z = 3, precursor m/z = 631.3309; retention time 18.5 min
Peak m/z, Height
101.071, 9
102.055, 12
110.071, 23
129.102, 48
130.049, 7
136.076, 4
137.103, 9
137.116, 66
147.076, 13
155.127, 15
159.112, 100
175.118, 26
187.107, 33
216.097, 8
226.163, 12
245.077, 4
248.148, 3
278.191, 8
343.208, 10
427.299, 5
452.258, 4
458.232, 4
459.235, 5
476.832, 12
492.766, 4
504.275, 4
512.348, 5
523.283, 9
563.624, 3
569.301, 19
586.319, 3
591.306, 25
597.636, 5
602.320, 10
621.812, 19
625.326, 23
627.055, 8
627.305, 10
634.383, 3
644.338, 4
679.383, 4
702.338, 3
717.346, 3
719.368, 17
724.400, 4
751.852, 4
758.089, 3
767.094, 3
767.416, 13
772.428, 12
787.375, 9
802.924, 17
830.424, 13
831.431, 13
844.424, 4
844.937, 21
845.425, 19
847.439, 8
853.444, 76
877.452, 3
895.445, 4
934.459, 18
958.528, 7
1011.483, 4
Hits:
  SVTGSREIKSQQSEVTR - confident
Modified residues: none
Elemental formula: C76H134N26O30
Calculated monoisotopic mass: 1890.9759 Da
Error: -2.7 ppm
Backbone bonds with an ion: 11 of 16
From protein: SH3 domain-binding glutamic acid-rich-like protein 3 (SH3BGRL3, Q9H299)
Protein's organism: Homo sapiens
Neutral mass: 1890.971 Da
Explained peaks: 175.118 y1, 504.275 y4, 591.306 y5, 719.368 y6, 934.459 y8, 802.924 y14++, 853.444 y15++, 569.301 y15+++, 602.320 y16+++, 187.107 b2, 717.346 b7, 830.424 b8, 958.528 b9, 523.283 b10++, 702.338 y6-NH3, 644.338 y11-NH3++, 844.937 y15-NH3++, 159.112 a2, 625.326 precursor-H2O+++, 216.097 SQ internal, 101.071 imm(Q), 102.055 imm(E), 831.431 b8 isotope

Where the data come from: Derived from Homo sapiens. Experimental condition: material: cell lysate; method: SILAC, Q Exactive; silac pair: MCF-10A vs MCF-7. Precursor fragmentation: HCD.